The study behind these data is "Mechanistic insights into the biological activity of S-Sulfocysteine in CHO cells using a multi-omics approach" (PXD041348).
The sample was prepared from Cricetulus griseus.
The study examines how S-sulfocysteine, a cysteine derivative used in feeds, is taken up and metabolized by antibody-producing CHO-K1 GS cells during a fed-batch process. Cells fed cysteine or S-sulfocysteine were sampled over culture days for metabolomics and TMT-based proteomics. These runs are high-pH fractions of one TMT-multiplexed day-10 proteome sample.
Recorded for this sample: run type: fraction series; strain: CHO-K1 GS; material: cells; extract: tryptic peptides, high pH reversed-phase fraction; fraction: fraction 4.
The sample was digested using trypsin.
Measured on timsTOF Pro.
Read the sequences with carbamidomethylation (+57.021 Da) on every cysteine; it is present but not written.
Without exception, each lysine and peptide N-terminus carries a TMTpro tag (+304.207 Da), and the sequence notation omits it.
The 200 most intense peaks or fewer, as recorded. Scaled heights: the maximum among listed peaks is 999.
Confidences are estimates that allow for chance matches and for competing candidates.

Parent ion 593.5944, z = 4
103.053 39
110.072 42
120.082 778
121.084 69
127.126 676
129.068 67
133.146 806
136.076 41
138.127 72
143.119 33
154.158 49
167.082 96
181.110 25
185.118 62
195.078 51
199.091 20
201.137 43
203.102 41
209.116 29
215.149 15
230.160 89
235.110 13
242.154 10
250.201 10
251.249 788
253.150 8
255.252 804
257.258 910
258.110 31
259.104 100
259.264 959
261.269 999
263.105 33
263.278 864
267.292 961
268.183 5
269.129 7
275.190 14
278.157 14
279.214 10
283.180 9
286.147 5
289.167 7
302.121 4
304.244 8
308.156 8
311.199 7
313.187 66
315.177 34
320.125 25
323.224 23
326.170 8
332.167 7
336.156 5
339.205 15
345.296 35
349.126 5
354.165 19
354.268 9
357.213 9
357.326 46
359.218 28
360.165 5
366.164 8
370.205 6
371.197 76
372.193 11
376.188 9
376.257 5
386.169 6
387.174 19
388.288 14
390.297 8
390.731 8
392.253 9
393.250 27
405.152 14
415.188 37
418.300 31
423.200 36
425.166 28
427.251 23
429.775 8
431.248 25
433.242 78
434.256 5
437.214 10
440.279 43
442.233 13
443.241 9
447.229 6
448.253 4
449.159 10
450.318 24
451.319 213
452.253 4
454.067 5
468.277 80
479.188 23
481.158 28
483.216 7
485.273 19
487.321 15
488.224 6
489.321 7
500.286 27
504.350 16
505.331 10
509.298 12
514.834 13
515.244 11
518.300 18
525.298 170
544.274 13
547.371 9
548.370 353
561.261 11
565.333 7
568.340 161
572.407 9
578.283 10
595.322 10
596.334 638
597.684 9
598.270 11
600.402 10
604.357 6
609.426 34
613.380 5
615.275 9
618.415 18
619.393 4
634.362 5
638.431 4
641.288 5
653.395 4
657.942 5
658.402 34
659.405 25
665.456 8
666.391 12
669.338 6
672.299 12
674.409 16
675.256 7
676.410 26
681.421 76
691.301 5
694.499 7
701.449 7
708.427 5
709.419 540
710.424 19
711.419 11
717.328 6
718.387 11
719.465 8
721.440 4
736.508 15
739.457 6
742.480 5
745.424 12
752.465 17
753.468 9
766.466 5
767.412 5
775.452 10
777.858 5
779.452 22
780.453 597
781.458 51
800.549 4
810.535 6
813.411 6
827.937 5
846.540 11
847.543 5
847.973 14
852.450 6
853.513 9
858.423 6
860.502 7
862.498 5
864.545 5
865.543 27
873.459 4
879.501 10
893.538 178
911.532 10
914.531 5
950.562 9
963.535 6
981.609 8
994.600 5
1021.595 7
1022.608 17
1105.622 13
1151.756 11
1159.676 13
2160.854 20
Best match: YGALALQEIFDGIQPK
Assignment confidence: 99%
Theoretical neutral mass: 2370.3444 Da; Mass error: +1.7 ppm; Intensity explained: 39%; Bonds covered: 10 of 15; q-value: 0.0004; Source protein: Exportin-2 (Cse1l, G3HES3); Position in protein: 801-816; Species: Cricetulus griseus; Observed mass: 2370.348 Da; Order taken from the database: E8-D11, G12-Q14
Labelled peaks: immonium F (120.082), immonium F iso1 (121.084), reporter ion (127.126), reporter ion (133.146), immonium Y (136.076), int ALQ (313.187), int FDG (320.125), int IFD (376.188), a(1) (440.279), y(1) (451.319), b(1) (468.277), b(2) (525.298), y(2) (548.370), a(3) (568.340), b(3) (596.334), a(4) (681.421), b(4) (709.419), b(4) iso1 (710.424), a(5) (752.465), a(5) iso1 (753.468), b(5) (780.453), b(5) iso1 (781.458), y(5) (846.540), y(5) iso1 (847.543), a(6) (865.543), y(13)-H2O++ (879.501), b(6) (893.538), b(7) (1021.595)